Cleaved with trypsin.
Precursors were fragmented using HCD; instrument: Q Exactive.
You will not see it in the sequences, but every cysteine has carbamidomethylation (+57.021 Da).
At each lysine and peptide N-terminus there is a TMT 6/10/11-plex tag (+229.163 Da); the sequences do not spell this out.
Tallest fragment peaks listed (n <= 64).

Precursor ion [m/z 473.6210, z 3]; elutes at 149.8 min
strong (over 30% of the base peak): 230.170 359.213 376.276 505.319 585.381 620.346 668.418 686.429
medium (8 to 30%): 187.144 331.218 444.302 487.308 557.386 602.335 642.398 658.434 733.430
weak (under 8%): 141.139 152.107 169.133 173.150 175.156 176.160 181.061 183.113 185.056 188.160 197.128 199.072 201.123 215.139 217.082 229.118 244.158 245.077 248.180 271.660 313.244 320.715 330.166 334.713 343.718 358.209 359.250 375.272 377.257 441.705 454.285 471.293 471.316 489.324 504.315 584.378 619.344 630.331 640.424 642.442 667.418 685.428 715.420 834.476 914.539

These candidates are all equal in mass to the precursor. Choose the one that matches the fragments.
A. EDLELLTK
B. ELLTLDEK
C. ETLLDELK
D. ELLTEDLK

The peptide is ELLTLDEK (B).

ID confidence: 99%
Interpreted peaks:
187.144  int(LT-CO)
197.128  int(LT-H2O)
201.123  int(LD-CO)
215.139  int(LT)
217.082  int(DE-CO)
229.118  int(LD)
230.170  intact tag
244.158  y2-H2O++
245.077  int(DE)
330.166  int(TLD)
331.218  a1
358.209  y4-H2O++
359.213  b1
359.250  y1-NH3
376.276  y1
444.302  a2
454.285  b2-H2O
487.308  y2-H2O
505.319  y2
557.386  a3
585.381  b3
602.335  y3-H2O
620.346  y3
658.434  a4
668.418  b4-H2O
686.429  b4
715.420  y4-H2O
733.430  y4
834.476  y5
914.539  b6